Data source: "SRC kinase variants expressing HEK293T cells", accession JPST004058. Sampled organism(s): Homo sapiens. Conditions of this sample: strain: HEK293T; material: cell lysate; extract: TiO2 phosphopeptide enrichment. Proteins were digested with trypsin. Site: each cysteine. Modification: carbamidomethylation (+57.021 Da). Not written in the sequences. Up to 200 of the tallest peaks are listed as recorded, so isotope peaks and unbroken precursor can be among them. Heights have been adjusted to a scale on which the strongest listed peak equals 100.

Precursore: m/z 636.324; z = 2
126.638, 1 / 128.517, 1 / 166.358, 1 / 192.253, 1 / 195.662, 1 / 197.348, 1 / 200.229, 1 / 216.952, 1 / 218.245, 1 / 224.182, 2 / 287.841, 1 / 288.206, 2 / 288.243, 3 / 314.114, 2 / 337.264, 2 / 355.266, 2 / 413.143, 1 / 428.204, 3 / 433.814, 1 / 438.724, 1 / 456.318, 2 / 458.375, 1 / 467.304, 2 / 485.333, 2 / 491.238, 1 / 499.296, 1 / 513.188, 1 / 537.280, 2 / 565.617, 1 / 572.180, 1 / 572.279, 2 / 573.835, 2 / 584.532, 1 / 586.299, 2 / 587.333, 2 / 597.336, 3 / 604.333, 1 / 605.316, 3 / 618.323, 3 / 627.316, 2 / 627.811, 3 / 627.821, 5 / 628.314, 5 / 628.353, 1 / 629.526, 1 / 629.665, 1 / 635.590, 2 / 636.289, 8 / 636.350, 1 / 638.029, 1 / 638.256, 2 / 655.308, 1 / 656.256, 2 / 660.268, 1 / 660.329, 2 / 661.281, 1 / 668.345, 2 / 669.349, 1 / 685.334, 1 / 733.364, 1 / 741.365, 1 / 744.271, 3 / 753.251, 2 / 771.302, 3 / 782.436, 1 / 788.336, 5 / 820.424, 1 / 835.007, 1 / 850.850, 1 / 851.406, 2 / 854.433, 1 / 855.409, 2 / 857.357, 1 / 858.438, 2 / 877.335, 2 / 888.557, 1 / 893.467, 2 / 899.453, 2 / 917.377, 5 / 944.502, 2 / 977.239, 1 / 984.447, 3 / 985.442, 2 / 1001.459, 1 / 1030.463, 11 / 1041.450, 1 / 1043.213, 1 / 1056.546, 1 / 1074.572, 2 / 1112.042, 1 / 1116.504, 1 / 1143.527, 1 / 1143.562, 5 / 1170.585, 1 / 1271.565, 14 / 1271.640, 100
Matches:
  KLIEQY(ph)ELR (secure, 99%)
Mods: phosphorylation on Y6
Formula: C54H91N14O19P
Cleavages seen: 7 of 8
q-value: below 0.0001
Species: Homo sapiens
Measured neutral mass: 1270.633 Da
Fragment matches: 1271.640 precursor | 1030.463 y7 | 917.377 y6 | 788.336 y5 | 1143.562 y8 | 627.811 precursor-NH3 2+ | 984.447 b7 | 428.204 b6 2+ | 771.302 y5-NH3 | 355.266 b3 | 337.264 b3-H2O | 587.333 precursor-H3PO4 2+ | 288.206 y2 | 985.442 b7 M+1 | 572.279 y8 2+ | 855.409 b6 | 627.316 precursor-H2O 2+ | 660.268 y4